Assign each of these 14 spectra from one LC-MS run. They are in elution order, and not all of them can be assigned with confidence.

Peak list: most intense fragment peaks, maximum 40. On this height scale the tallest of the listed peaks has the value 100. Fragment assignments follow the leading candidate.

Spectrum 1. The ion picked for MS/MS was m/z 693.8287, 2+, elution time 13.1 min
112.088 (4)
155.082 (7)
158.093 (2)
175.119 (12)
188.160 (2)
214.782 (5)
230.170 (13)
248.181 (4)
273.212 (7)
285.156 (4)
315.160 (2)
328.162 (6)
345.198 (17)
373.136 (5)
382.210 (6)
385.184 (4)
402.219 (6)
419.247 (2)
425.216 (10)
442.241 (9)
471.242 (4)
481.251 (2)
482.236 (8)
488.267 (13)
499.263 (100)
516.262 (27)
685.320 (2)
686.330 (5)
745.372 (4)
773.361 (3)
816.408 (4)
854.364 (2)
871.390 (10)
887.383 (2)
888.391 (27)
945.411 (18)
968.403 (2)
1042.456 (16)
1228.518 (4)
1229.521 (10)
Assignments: 112.088 is R-17 immonium; 155.082 is internal GP; 158.093 is y1-17; 175.119 is y1; 230.170 is cleaved tag; 328.162 is y3-17; 345.198 is b1; 373.136 is internal P[+15.9949]GSD; 402.219 is b2; 425.216 is y4-17; 442.241 is y4; 482.236 is y5-17; 488.267 is a3; 499.263 is y5; 516.262 is b3; 685.320 is precursor-17^2+; 686.330 is b5; 745.372 is a6; 773.361 is b6; 854.364 is y9-17; 871.390 is y9; 888.391 is b7; 945.411 is b8; 968.403 is y10-17; 1042.456 is b9
Candidates:
- [+229.1629]-DGNP[+15.9949]GSDGPP[+15.9949]GR (prob. 0.75)
- anything else (prob. 0.25)

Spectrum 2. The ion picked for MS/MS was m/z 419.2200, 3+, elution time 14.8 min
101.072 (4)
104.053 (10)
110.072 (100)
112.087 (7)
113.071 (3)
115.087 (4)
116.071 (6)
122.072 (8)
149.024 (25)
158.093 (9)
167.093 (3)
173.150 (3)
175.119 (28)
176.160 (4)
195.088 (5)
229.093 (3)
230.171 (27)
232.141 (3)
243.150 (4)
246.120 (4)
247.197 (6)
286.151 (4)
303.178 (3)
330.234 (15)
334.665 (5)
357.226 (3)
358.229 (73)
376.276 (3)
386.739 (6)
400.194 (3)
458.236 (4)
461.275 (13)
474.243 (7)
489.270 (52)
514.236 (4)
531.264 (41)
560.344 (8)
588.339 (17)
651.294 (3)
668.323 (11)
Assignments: 101.072 is Q immonium; 104.053 is M immonium; 110.072 is H immonium; 112.087 is R-17 immonium; 158.093 is y1-17; 167.093 is internal HG-28; 175.119 is y1; 195.088 is internal HG; 229.093 is internal GGN; 230.171 is cleaved tag; 286.151 is y2-17; 303.178 is y2; 330.234 is a1; 334.665 is y6^2+; 358.229 is b1; 400.194 is y3-17; 461.275 is a2; 474.243 is y4; 489.270 is b2; 514.236 is y5-17; 531.264 is y5; 560.344 is a3; 588.339 is b3; 651.294 is y6-17; 668.323 is y6
Candidates:
- [+229.1629]-QMVHGGNQR (prob. 0.90)
Modifications: a TMT 6/10/11-plex tag on the N-terminus; Bond coverage: 7 of 8; Source protein: Nesprin-1 (Syne1, Q6ZWR6)

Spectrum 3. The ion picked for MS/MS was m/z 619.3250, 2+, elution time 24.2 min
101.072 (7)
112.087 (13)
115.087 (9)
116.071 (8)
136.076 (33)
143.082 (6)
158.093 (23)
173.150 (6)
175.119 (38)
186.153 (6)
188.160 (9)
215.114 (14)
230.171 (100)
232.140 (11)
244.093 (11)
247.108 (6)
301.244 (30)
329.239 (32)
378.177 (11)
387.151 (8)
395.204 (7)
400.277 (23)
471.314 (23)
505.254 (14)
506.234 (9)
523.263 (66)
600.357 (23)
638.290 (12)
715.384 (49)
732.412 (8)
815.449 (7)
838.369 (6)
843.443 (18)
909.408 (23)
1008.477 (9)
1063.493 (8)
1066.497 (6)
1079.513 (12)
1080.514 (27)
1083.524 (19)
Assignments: 101.072 is Q immonium; 112.087 is R-17 immonium; 115.087 is internal AA-28; 136.076 is Y immonium; 143.082 is internal AA; 158.093 is y1-17; 175.119 is y1; 215.114 is y2-17; 230.171 is cleaved tag; 232.140 is y2; 244.093 is internal N[+0.9840]Q; 301.244 is a1; 329.239 is b1; 378.177 is y3-17; 387.151 is internal AAEN[+0.9840]; 395.204 is y3; 400.277 is b2; 471.314 is b3; 505.254 is y4-18; 506.234 is y4-17; 523.263 is y4; 600.357 is b4; 638.290 is y5; 715.384 is b5; 815.449 is a6; 838.369 is y7; 843.443 is b6; 909.408 is y8
Candidates:
- [+229.1629]-VAAEN[+0.9840]QYGR (prob. 0.99)
Modifications: a TMT 6/10/11-plex tag on the N-terminus and deamidation on N5; Bond coverage: 8 of 8; Source protein: Titin (Ttn, A2ASS6)

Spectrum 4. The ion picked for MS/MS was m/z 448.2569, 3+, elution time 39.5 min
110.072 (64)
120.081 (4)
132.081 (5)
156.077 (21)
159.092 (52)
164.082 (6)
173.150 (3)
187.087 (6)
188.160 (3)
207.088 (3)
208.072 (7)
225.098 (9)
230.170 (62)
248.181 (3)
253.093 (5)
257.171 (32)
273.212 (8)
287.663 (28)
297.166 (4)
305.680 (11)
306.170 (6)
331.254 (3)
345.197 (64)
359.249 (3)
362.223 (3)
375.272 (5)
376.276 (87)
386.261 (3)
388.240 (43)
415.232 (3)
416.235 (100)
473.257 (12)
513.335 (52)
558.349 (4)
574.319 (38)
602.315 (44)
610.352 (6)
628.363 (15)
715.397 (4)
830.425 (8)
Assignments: 110.072 is H immonium; 159.092 is W immonium; 225.098 is internal N[+0.9840]H-28; 230.170 is cleaved tag; 253.093 is internal N[+0.9840]H; 257.171 is y2^2+; 306.170 is y3-17^2+; 345.197 is b1; 359.249 is y1-17; 376.276 is y1; 388.240 is a2; 416.235 is b2; 513.335 is y2; 574.319 is a3; 602.315 is b3; 610.352 is y3-18; 628.363 is y3; 715.397 is b4; 830.425 is b5
Candidates:
- [+229.1629]-DAWLN[+0.9840]HK[+229.1629] (prob. 0.99)
Modifications: a TMT 6/10/11-plex tag on the N-terminus, deamidation on N5 and a TMT 6/10/11-plex tag on K7; Bond coverage: 6 of 6; Source protein: Histone-lysine N-methyltransferase Smyd1 (Smyd1, P97443)

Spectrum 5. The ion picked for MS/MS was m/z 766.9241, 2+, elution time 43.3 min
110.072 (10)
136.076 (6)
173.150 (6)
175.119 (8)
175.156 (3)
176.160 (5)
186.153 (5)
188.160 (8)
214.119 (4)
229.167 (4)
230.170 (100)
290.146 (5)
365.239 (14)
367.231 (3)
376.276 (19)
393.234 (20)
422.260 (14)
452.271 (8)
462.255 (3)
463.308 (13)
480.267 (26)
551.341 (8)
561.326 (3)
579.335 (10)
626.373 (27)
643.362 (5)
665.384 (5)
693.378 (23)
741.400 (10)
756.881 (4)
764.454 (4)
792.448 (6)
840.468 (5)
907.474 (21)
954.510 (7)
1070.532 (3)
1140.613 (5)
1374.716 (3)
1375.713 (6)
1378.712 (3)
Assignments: 136.076 is Y immonium; 214.119 is internal VN; 230.170 is cleaved tag; 365.239 is a1; 376.276 is y1; 393.234 is b1; 452.271 is a2; 462.255 is b2-18; 463.308 is y2; 480.267 is b2; 551.341 is a3; 561.326 is b3-18; 579.335 is b3; 626.373 is y3; 665.384 is a4; 693.378 is b4; 741.400 is y4; 764.454 is a5; 792.448 is b5; 840.468 is y5; 907.474 is b6; 954.510 is y6; 1070.532 is b7; 1140.613 is y8
Candidates:
- [+229.1629]-YSVNVDYSK[+229.1629] (prob. 0.99)
Modifications: a TMT 6/10/11-plex tag on the N-terminus and a TMT 6/10/11-plex tag on K9; Bond coverage: 8 of 8; Source protein: Cytochrome c oxidase subunit NDUFA4 (Ndufa4, Q62425)

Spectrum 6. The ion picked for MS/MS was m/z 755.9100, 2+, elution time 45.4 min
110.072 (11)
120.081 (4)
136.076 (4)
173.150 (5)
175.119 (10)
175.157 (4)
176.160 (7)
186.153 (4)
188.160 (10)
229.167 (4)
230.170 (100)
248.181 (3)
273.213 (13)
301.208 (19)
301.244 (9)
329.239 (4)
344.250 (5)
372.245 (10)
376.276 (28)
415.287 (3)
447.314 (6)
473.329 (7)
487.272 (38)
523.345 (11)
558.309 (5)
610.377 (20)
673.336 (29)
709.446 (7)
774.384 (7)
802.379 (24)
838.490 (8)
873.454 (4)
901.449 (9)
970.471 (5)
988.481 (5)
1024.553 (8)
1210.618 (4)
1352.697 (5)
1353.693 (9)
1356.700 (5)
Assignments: 120.081 is F immonium; 230.170 is cleaved tag; 273.213 is a1; 301.208 is b1; 344.250 is a2; 372.245 is b2; 376.276 is y1; 487.272 is b3; 523.345 is y2; 558.309 is b4; 610.377 is y3; 673.336 is b5; 709.446 is y4; 774.384 is a6; 802.379 is b6; 838.490 is y5; 873.454 is a7; 901.449 is b7; 970.471 is b8-18; 988.481 is b8; 1024.553 is y7; 1210.618 is y9
Candidates:
- [+229.1629]-AADADEVSFK[+229.1629] (prob. 0.99)
Modifications: a TMT 6/10/11-plex tag on the N-terminus and a TMT 6/10/11-plex tag on K10; Bond coverage: 9 of 9

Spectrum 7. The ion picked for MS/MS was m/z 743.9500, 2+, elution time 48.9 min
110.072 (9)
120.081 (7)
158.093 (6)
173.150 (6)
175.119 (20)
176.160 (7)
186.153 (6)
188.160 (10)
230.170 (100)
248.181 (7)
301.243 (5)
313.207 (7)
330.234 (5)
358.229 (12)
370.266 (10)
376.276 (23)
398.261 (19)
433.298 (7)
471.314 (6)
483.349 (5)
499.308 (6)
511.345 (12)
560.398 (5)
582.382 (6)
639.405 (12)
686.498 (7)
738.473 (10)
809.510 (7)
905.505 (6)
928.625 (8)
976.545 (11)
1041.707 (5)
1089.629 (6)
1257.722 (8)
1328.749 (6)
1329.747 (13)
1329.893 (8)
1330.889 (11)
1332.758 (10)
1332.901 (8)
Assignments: 158.093 is y1-17; 175.119 is y1; 230.170 is cleaved tag; 370.266 is a2; 398.261 is b2; 483.349 is a3; 511.345 is b3; 582.382 is b4; 639.405 is b5; 738.473 is b6; 809.510 is b7; 905.505 is y9; 976.545 is y10; 1089.629 is y11
Candidates:
- [+229.1629]-PAIAGVATTTSLR (prob. 0.99)
Modifications: a TMT 6/10/11-plex tag on the N-terminus; Bond coverage: 7 of 12; Source protein: Nascent polypeptide-associated complex subunit alpha, muscle-specific form (Naca, P70670)

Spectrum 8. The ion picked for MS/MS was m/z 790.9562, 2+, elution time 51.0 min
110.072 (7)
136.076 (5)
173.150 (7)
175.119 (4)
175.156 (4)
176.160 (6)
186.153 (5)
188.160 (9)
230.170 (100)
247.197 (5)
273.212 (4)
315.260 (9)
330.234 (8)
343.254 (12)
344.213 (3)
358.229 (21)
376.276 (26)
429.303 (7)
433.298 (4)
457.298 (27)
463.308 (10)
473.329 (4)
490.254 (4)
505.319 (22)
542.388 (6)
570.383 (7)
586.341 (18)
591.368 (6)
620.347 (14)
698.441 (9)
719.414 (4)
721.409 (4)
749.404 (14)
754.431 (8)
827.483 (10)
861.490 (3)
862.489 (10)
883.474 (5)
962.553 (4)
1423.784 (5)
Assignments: 136.076 is Y immonium; 230.170 is cleaved tag; 330.234 is a1; 358.229 is b1; 376.276 is y1; 429.303 is a2; 457.298 is b2; 505.319 is y2; 586.341 is b3; 620.347 is y3; 719.414 is y4; 721.409 is a4; 749.404 is b4; 862.489 is b5
Candidates:
- [+229.1629]-QVEYLVN[+0.9840]EK[+229.1629] (prob. 0.99)
Modifications: a TMT 6/10/11-plex tag on the N-terminus, deamidation on N7 and a TMT 6/10/11-plex tag on K9; Bond coverage: 8 of 8; Source protein: Aspartate aminotransferase, cytoplasmic (Got1, P05201)

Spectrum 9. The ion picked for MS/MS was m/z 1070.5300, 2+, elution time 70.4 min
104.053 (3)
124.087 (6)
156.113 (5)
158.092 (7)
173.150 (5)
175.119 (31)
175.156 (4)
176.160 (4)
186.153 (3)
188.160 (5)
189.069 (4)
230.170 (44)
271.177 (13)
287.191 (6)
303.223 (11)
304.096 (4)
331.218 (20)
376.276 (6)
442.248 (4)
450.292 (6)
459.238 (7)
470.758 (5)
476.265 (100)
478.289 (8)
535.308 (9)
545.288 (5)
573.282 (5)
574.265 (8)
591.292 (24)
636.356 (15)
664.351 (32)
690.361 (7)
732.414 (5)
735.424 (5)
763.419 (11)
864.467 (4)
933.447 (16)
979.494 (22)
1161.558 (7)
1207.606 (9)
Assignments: 104.053 is M immonium; 158.092 is y1-17; 175.119 is y1; 189.069 is internal GM; 230.170 is cleaved tag; 271.177 is y2-17; 303.223 is a1; 304.096 is internal N[+0.9840]GM; 331.218 is b1; 450.292 is a2; 459.238 is y4-17; 476.265 is y4; 478.289 is b2; 535.308 is b3; 574.265 is y5-17; 591.292 is y5; 636.356 is a4; 664.351 is b4; 690.361 is y6; 735.424 is a5; 763.419 is b5; 864.467 is b6; 933.447 is y8; 979.494 is b7; 1161.558 is y10; 1207.606 is b9
Candidates:
- [+229.1629]-TFGEVTDLDNEVN[+0.9840]GMLR (prob. 0.99)
Modifications: a TMT 6/10/11-plex tag on the N-terminus and deamidation on N13; Bond coverage: 12 of 16; Source protein: Laminin subunit gamma-1 (Lamc1, P02468)

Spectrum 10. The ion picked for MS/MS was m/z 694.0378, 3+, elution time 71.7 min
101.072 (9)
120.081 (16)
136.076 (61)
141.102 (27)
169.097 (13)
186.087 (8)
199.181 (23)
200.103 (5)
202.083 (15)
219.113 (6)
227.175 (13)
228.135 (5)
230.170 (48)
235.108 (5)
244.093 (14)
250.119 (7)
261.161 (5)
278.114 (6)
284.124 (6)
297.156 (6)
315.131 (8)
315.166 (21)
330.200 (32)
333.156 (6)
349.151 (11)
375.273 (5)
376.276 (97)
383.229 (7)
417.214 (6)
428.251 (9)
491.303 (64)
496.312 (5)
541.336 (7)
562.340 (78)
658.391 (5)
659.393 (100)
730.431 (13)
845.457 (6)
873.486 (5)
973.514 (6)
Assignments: 120.081 is F immonium; 136.076 is Y immonium; 141.102 is internal AP-28; 169.097 is internal AP; 186.087 is internal AN; 199.181 is a2; 200.103 is internal AGA; 202.083 is internal SN; 219.113 is internal FA; 227.175 is b2; 228.135 is internal NL; 230.170 is cleaved tag; 235.108 is internal YA; 244.093 is internal GAD; 250.119 is internal NY-28; 261.161 is internal LF; 278.114 is internal NY; 284.124 is internal DAP; 297.156 is internal LSN-18; 315.131 is internal AGAD; 315.166 is internal LSN; 330.200 is y4^2+; 333.156 is internal FAN; 349.151 is internal ANY; 376.276 is y1; 428.251 is b4; 491.303 is y2; 541.336 is b5; 562.340 is y3; 659.393 is y4; 730.431 is y5; 845.457 is y6; 873.486 is b8; 973.514 is y8
Candidates:
- LLSNLFANYAGADAPADK[+229.1629] (prob. 0.99)
Modifications: a TMT 6/10/11-plex tag on K18; Bond coverage: 11 of 17; Source protein: Myosin-7 (Myh7, Q91Z83)

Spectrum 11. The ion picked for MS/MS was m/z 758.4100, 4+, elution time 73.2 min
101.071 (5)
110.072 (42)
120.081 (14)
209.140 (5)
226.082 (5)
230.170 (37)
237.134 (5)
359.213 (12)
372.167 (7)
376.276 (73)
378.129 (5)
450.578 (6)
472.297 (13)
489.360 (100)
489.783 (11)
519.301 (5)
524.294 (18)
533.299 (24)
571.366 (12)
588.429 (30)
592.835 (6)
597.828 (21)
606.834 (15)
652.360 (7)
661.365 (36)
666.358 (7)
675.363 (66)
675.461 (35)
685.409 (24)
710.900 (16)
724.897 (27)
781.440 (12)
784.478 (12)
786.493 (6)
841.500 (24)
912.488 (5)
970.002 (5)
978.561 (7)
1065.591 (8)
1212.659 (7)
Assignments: 101.071 is Q immonium; 110.072 is H immonium; 120.081 is F immonium; 209.140 is internal HV-28; 230.170 is cleaved tag; 237.134 is internal HV; 359.213 is b1; 372.167 is internal HSF; 376.276 is y1; 378.129 is internal FDD; 450.578 is b10^3+; 472.297 is b2; 489.360 is y2; 489.783 is b7^2+; 524.294 is b8-18^2+; 533.299 is b8^2+; 571.366 is b3; 588.429 is y3; 597.828 is b9-18^2+; 606.834 is b9^2+; 666.358 is b10-18^2+; 675.363 is b10^2+; 675.461 is y4; 685.409 is b4; 724.897 is b11^2+; 781.440 is b12^2+; 784.478 is b5; 786.493 is y5-17; 841.500 is b6; 912.488 is b14^2+; 970.002 is b15^2+; 978.561 is b7; 1065.591 is b8; 1212.659 is b9
Candidates:
- [+229.1629]-EIVNVGHSFHVIFDDSSNQSVLK[+229.1629] with an M+1 precursor (prob. 0.90)
- [+229.1629]-EIVNVGHSFHVIFDDSSN[+0.9840]QSVLK[+229.1629] (prob. 0.05)
Modifications: a TMT 6/10/11-plex tag on the N-terminus and a TMT 6/10/11-plex tag on K23; Bond coverage: 18 of 22; Source protein: Carbonic anhydrase 1 (Ca1, P13634)

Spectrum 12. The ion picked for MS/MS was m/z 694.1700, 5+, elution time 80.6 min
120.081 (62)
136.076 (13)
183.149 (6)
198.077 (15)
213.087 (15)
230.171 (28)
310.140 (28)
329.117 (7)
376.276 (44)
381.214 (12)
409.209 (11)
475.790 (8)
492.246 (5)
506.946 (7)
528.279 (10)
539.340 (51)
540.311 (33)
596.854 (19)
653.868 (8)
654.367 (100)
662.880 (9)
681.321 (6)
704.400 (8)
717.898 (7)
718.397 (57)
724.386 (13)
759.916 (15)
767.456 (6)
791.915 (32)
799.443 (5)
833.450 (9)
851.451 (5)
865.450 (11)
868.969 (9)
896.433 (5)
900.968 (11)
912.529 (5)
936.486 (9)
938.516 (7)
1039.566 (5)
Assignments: 120.081 is F immonium; 136.076 is Y immonium; 213.087 is internal PD; 230.171 is cleaved tag; 310.140 is internal PPD; 376.276 is y1; 409.209 is internal PPDV; 475.790 is b4^2+; 539.340 is y2; 540.311 is b5^2+; 596.854 is b6^2+; 654.367 is y3; 718.397 is b8^2+; 724.386 is y11^2+; 767.456 is y4; 791.915 is b9^2+; 865.450 is b10^2+; 900.968 is b11^2+; 936.486 is b12^2+; 938.516 is y6; 1039.566 is y7
Candidates:
- [+229.1629]-FSK[+229.1629]EEIDQM[+15.9949]FAAFPPDVTGNLDYK[+229.1629] with an M+1 precursor (prob. 0.99)
Modifications: a TMT 6/10/11-plex tag on the N-terminus, a TMT 6/10/11-plex tag on K3, oxidation on M9 and a TMT 6/10/11-plex tag on K24; Bond coverage: 15 of 23; Source protein: Myosin regulatory light chain 2, ventricular/cardiac muscle isoform (Myl2, P51667)

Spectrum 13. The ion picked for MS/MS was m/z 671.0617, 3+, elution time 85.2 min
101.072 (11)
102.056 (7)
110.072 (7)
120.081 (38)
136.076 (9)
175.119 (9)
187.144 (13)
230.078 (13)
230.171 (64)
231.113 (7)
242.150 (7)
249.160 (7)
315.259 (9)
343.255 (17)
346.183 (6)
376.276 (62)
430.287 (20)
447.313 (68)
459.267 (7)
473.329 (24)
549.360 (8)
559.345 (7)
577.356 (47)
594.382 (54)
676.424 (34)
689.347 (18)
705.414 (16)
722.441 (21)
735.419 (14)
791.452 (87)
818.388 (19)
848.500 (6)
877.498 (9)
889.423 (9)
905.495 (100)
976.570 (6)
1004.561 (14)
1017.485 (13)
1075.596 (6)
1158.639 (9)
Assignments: 101.072 is Q immonium; 120.081 is F immonium; 230.078 is internal N[+0.9840]N; 230.171 is cleaved tag; 242.150 is internal LQ; 315.259 is a1; 343.255 is b1; 376.276 is y1; 430.287 is b2; 447.313 is y2; 549.360 is a3; 559.345 is b3-18; 577.356 is b3; 594.382 is y3; 676.424 is b4; 705.414 is y4-17; 722.441 is y4; 791.452 is b5; 877.498 is a6; 905.495 is b6; 976.570 is a7; 1004.561 is b7; 1075.596 is b8; 1158.639 is b9-18
Candidates:
- [+229.1629]-ISFVN[+0.9840]NVATLQFAK[+229.1629] (prob. 0.98)
Modifications: a TMT 6/10/11-plex tag on the N-terminus, deamidation on N5 and a TMT 6/10/11-plex tag on K14; Bond coverage: 12 of 13; Source protein: Titin (Ttn, A2ASS6)

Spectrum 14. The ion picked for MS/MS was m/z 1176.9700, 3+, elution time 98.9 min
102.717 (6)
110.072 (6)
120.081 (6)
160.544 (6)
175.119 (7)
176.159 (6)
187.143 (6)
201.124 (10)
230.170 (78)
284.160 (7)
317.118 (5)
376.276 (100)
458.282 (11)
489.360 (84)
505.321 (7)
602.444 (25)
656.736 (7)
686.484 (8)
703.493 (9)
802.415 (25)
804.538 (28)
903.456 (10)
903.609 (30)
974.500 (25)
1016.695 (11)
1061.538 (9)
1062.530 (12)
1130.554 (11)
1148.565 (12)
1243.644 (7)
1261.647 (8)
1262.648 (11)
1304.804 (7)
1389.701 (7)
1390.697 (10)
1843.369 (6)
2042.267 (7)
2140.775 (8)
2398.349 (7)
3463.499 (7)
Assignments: 201.124 is internal SL; 230.170 is cleaved tag; 376.276 is y1; 458.282 is b2; 489.360 is y2; 602.444 is y3; 703.493 is y4; 802.415 is b5; 804.538 is y5; 903.456 is b6; 903.609 is y6; 974.500 is b7; 1016.695 is y7; 1061.538 is b8; 1130.554 is b9-18; 1148.565 is b9; 1243.644 is b10-18; 1261.647 is b10; 1262.648 is b10 isotope; 1389.701 is b11; 1390.697 is b11 isotope
Candidates:
- [+229.1629]-LDTQDTASSLQSDSTTETIAESIVTTILK[+229.1629] with an M+2 precursor (prob. 0.98)
Modifications: a TMT 6/10/11-plex tag on the N-terminus and a TMT 6/10/11-plex tag on K29; Bond coverage: 15 of 28; Source protein: Synemin (Synm, Q70IV5)

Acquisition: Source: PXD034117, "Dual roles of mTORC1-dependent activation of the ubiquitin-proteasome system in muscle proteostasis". Sample organism: Mus musculus. For digestion, trypsin was used. Note that the instrument was Q Exactive HF.